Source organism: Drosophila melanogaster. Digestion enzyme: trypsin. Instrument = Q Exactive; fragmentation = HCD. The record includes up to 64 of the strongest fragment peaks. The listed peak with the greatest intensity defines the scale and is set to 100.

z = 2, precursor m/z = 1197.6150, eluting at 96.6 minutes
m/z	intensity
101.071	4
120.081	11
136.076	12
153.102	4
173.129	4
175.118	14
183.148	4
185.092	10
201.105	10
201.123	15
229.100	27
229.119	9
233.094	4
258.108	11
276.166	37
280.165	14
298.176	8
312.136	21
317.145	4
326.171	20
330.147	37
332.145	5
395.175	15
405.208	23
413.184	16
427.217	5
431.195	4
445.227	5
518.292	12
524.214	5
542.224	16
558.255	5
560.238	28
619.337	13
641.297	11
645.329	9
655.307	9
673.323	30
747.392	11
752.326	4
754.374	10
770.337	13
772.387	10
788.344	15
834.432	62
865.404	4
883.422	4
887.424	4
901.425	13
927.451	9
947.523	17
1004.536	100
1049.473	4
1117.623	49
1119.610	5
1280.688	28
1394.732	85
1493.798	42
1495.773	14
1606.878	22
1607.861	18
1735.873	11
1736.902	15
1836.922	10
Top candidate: DLPMTTELVNYLGLSQTLETR (prob. 0.99)
Modified residues: none
Theoretical neutral mass: 2393.2148 Da
Matched intensity: 76%
Backbone bonds with an ion: 17 of 20
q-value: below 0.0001
Order taken from the database: D1-L2, M4-T5, T6-E7
Peak labels:
101.071	4	imm(Q)
120.081	11	none
136.076	12	imm(Y)
153.102	4	none
173.129	4	none
175.118	14	y(1)
183.148	4	none
185.092	10	none
201.105	10	PM-CO internal
201.123	15	a(2)
229.100	27	PM internal
229.119	9	b(2)
233.094	4	MT internal
258.108	11	none
276.166	37	y(2)
280.165	14	none
298.176	8	a(3)
312.136	21	PMT-H2O internal
317.145	4	SQT internal
326.171	20	b(3)
330.147	37	PMT internal
332.145	5	TTE internal
395.175	15	none
405.208	23	y(3)
413.184	16	none
427.217	5	none
431.195	4	PMTT internal
445.227	5	TTEL internal
518.292	12	y(4)
524.214	5	none
542.224	16	none
558.255	5	b(5)
560.238	28	PMTTE internal
619.337	13	y(5)
641.297	11	b(6)-H2O
645.329	9	none
655.307	9	none
673.323	30	PMTTEL internal
747.392	11	y(6)
752.326	4	none
754.374	10	none
770.337	13	b(7)-H2O
772.387	10	none
788.344	15	b(7)
834.432	62	y(7)
865.404	4	none
883.422	4	b(8)-H2O
887.424	4	none
901.425	13	b(8)
927.451	9	none
947.523	17	y(8)
1004.536	100	y(9)
1049.473	4	none
1117.623	49	y(10)
1119.610	5	none
1280.688	28	y(11)
1394.732	85	y(12)
1493.798	42	y(13)
1495.773	14	none
1606.878	22	y(14)
1607.861	18	none
1735.873	11	none
1736.902	15	none
1836.922	10	none